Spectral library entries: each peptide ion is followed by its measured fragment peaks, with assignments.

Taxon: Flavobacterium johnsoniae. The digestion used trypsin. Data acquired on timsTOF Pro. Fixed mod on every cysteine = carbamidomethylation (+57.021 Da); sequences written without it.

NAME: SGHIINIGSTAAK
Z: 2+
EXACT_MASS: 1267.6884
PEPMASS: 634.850
mz | norm. int. | label
---: | ---: | ---:
244.122 | 3 | 
282.102 | 4 | 
282.118 | 3 | b3+
289.184 | 6 | y3+
367.208 | 6 | a4+
390.234 | 3 | y4+
395.208 | 3 | b4+
438.238 | 2 | 
439.724 | 5 | 
455.720 | 4 | 
472.262 | 3 | 
477.270 | 5 | y5+
480.210 | 2 | 
481.290 | 3 | 
483.216 | 3 | 
508.289 | 4 | b5+
509.291 | 5 | 
525.664 | 3 | 
534.288 | 4 | y6+
535.290 | 5 | 
536.198 | 3 | 
562.823 | 14 | y11++
568.766 | 3 | 
573.807 | 4 | 
591.342 | 4 | y12++
599.313 | 3 | 
600.333 | 3 | 
603.346 | 5 | 
617.297 | 4 | 
626.348 | 4 | parent-NH3++
627.275 | 4 | 
640.323 | 3 | 
647.368 | 5 | y7+
735.422 | 4 | b7+
791.380 | 3 | 
874.496 | 20 | y9+
920.443 | 3 | 
965.518 | 3 | 
987.584 | 4 | y10+
1268.695 | 100 | parent+
Conf.: 99%

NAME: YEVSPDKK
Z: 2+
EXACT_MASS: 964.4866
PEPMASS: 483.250
mz | norm. int. | label
---: | ---: | ---:
265.118 | 21 | a2+
275.203 | 37 | y2+
288.051 | 23 | 
300.121 | 18 | internal-SPD
316.144 | 21 | 
341.178 | 15 | 
393.180 | 13 | 
427.704 | 29 | 
430.220 | 14 | 
440.233 | 27 | 
487.282 | 46 | y4+
557.291 | 12 | y5-NH3+
574.319 | 10 | y5+
608.289 | 13 | 
655.377 | 10 | y6-H2O+
669.318 | 15 | 
673.391 | 100 | y6+
705.341 | 14 | 
722.370 | 26 | 
726.334 | 11 | 
727.357 | 30 | 
784.415 | 16 | y7-H2O+
802.430 | 10 | y7+
Conf.: 99%

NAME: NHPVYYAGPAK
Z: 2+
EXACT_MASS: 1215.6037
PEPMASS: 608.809
mz | norm. int. | label
---: | ---: | ---:
100.174 | 2 | 
217.068 | 2 | 
234.135 | 2 | 
235.081 | 22 | b2-NH3+
252.106 | 6 | b2+
254.114 | 2 | 
269.155 | 2 | 
332.133 | 2 | b3-NH3+
372.231 | 2 | y4+
373.220 | 3 | 
373.684 | 2 | 
403.213 | 2 | 
443.259 | 8 | y5+
451.709 | 3 | b8++
460.220 | 2 | 
471.182 | 2 | 
551.789 | 5 | y10++
556.781 | 4 | 
577.238 | 2 | 
582.244 | 2 | 
591.289 | 6 | 
592.791 | 3 | 
594.295 | 2 | 
601.288 | 2 | 
611.289 | 2 | b5+
624.312 | 2 | 
748.361 | 2 | 
752.686 | 2 | 
769.384 | 3 | y7+
772.394 | 2 | 
792.414 | 2 | 
819.401 | 3 | 
846.397 | 2 | 
868.447 | 9 | y8+
902.420 | 5 | b8+
948.498 | 2 | y9-NH3+
965.508 | 65 | y9+
999.460 | 2 | b9+
1199.582 | 34 | 
1216.609 | 100 | parent+
Conf.: 99%